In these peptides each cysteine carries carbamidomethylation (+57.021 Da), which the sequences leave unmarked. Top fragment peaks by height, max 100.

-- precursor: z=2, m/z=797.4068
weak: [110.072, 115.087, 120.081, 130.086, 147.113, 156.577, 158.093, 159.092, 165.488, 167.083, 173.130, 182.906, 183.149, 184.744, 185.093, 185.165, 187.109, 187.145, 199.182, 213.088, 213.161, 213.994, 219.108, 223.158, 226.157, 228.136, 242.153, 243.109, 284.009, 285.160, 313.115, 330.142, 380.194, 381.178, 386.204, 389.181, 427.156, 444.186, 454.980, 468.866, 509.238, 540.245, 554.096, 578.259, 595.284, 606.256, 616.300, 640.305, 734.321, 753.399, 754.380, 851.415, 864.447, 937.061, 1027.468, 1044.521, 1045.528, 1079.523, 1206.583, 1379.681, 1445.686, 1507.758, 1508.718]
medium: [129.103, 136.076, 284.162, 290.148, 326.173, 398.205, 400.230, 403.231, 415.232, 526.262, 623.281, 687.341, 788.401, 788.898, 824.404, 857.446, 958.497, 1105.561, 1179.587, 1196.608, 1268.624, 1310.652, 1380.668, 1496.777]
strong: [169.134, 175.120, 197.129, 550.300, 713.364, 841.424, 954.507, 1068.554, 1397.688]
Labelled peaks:
1397.688 → y11
169.134 → a2
841.424 → y6
197.129 → b2
1068.554 → y8
713.364 → y5
175.120 → y1
954.507 → y7
550.300 → y4
1310.652 → y10
788.898 → precursor-NH3²⁺
1196.608 → y9
284.162 → b3
1380.668 → y11-NH3
403.231 → y3
1179.587 → y9-NH3
290.148 → y2
398.205 → b4
824.404 → y6-NH3
788.401 → precursor-H2O²⁺
526.262 → b5
136.076 → Y immonium
623.281 → b6-NH3
509.238 → b5-NH3
120.081 → F immonium
640.305 → b6
753.399 → b7
1379.681 → y11-H2O
243.109 → NQ internal
444.186 → SNQN internal
330.142 → SNQ internal
1045.528 → b9+i
1044.521 → b9
386.204 → y3-NH3
187.109 → VS internal
380.194 → b4-H2O
381.178 → b4-NH3
158.093 → y1-NH3
228.136 → NI internal
242.153 → IQ internal
Best match: PVSNQNIQYFLDR, 99%
Modified residues: none; Calculated mass: 1592.7947 Da; Error: +2.7 ppm; Intensity explained: 78%; Taxon: Homo sapiens; Observed mass: 1592.799 Da; Order not shown by the fragments: P1-V2

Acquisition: The analysed material came from Homo sapiens. Fragmentation mode: HCD.